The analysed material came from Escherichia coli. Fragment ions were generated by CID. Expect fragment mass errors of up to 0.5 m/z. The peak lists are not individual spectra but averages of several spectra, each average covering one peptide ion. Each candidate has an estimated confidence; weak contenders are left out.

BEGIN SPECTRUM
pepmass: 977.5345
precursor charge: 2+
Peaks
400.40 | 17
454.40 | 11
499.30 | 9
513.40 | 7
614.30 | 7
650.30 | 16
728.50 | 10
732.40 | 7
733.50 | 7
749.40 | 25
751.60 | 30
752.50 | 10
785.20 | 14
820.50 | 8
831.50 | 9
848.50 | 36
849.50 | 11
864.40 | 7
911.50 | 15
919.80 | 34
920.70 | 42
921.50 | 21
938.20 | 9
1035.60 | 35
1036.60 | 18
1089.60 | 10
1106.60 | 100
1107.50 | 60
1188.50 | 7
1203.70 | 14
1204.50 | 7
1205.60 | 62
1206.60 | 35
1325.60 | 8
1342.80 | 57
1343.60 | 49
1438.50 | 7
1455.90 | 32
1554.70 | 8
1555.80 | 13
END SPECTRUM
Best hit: DGNVIIHVANGITHIGPAR (99%)
Mods: none
Formula: C85H140N28O25
Monoisotopic mass: 1953.0544 Da
Taxon: Escherichia coli
Residues the ladder does not order: D1-V4, N10-G11, G16-R19
Matched peaks:
m/z 400.40: y4
m/z 513.40: y5
m/z 650.30: y6
m/z 751.60: y7
m/z 864.40: y8
m/z 1035.60: y10
m/z 1106.60: y11
m/z 1205.60: y12
m/z 1342.80: y13
m/z 1455.90: y14
m/z 728.50: y14++
m/z 785.20: y15++
m/z 499.30: b5
m/z 749.40: b7
m/z 848.50: b8
m/z 1203.70: b12
m/z 733.50: y7-H2O
m/z 1089.60: y11-NH3
m/z 732.40: b7-NH3
m/z 831.50: b8-NH3
m/z 820.50: a8
m/z 752.50: y7 isotope
m/z 849.50: b8 isotope
m/z 1036.60: y10 isotope
m/z 1107.50: y11 isotope
m/z 1204.50: b12 isotope
m/z 1206.60: y12 isotope